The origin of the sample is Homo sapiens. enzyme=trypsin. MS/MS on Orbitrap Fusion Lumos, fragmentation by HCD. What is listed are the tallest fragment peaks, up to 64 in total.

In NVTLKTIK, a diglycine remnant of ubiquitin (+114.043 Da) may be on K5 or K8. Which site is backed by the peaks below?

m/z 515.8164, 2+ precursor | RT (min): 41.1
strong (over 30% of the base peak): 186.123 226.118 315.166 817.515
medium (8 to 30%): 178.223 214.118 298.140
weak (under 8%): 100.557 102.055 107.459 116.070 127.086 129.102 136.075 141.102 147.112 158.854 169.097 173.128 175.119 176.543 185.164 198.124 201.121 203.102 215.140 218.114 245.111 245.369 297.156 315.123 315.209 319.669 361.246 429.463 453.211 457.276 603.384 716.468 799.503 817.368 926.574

The answer is K5, corresponding to NVTLK[+114.0429]TIK. Evidence: y1 at 147.112 and y3 at 361.246. Fits K5. Does not fit K8.

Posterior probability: 0.99
Ion assignments:
315.166,b3
817.515,y6
186.123,a2
298.140,b3-NH3
214.118,b2
603.384,y4
129.102,y1-H2O
173.128,VT-CO internal
147.112,y1
716.468,y5
457.276,TLK[+114.0429] internal
215.140,TL internal
799.503,y6-H2O
361.246,y3
297.156,b3-H2O
201.121,VT internal